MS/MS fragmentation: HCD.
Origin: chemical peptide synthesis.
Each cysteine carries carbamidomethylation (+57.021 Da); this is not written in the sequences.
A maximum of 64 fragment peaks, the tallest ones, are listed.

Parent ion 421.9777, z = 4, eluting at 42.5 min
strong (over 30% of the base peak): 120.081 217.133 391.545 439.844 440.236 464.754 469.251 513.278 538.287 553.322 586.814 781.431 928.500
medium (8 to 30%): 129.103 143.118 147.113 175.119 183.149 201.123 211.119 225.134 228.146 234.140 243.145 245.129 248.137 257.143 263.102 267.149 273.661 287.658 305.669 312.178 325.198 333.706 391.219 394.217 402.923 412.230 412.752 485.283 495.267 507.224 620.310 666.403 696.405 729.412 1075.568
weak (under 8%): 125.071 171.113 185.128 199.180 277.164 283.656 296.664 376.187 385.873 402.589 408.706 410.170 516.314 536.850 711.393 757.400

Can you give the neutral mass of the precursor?
Result 1683.882 Da; calc: (m/z − 1.00728) × 4.

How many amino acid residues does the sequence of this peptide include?
The peptide is 14 residues long.

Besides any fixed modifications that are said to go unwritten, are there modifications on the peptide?
No modifications to list.

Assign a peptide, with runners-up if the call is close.
ARPSTPFFDLLQHR
Reliability: secure

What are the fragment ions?
120.08: immonium F
175.12: y1
211.12: b2-17
217.13: int. PF-28
228.15: b2
245.13: int. PF
248.14: b5-18^2+
257.14: b5^2+
263.10: int. FD
277.16: y4^2+
296.66: b6-18^2+
305.67: b6^2+
312.18: y2
325.20: b3
333.71: y5^2+
376.19: int. FDL
391.22: y6^2+
391.55: y9^3+
394.22: b4-18
410.17: int. FFD
412.23: b4
440.24: y3
464.75: y7^2+
485.28: a5
495.27: b5-18
507.22: int. PFFD
513.28: b5
538.29: y8^2+
553.32: y4
586.81: y9^2+
620.31: int. PFFDL
666.40: y5
757.40: b7
781.43: y6
928.50: y7
1075.57: y8

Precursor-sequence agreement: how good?
The error is -1.7 ppm relative to the theoretical m/z of 421.9784.